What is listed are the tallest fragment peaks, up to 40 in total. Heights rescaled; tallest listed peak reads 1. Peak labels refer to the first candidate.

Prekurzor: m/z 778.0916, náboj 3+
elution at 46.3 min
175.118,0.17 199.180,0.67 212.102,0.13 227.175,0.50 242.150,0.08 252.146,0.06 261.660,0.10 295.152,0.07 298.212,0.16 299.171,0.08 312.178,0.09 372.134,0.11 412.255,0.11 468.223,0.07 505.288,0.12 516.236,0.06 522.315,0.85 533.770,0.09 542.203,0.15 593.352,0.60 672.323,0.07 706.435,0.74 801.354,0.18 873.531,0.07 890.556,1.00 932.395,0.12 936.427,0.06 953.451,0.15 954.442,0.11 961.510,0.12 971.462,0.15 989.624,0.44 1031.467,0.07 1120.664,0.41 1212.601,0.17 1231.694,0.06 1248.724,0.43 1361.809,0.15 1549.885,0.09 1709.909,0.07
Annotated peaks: 890.56 is y8; 522.32 is y4; 706.44 is y6; 199.18 is a2; 593.35 is y5; 227.18 is b2; 989.62 is y9; 1248.72 is y11; 1120.66 is y10; 175.12 is y1; 1212.60 is b11; 298.21 is b3; 971.46 is b9; 953.45 is b9-H2O; 1361.81 is y12; 212.10 is internal NP; 505.29 is y4-NH3; 954.44 is b9-NH3; 372.13 is internal PNC(cam); 412.26 is b4; 261.66 is y4++; 312.18 is y2; 1549.89 is y14; 242.15 is internal IQ; 299.17 is internal IAN; 295.15 is y2-NH3; 1709.91 is y15; 873.53 is y8-NH3; 1231.69 is y11-NH3
Best hit: IIANPNC(cam)STIQMVLALAPLHR [firm]
Modifications: carbamidomethylation on C7; Precursor error: -1.1 ppm; Intensity explained: 88%; Cleavages seen: 15 of 20; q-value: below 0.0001; Protein: Aspartate-semialdehyde dehydrogenase (asd, A5FKA9); Location: 120-140

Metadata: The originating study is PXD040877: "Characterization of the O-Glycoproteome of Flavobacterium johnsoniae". Sample source (organism): Flavobacterium johnsoniae UW101. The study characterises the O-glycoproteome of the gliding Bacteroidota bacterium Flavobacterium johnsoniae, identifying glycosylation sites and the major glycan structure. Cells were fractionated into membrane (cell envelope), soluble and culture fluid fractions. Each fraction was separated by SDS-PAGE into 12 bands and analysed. Enzymatic digestion was performed using trypsin. Acquisition was done on Orbitrap Fusion Lumos.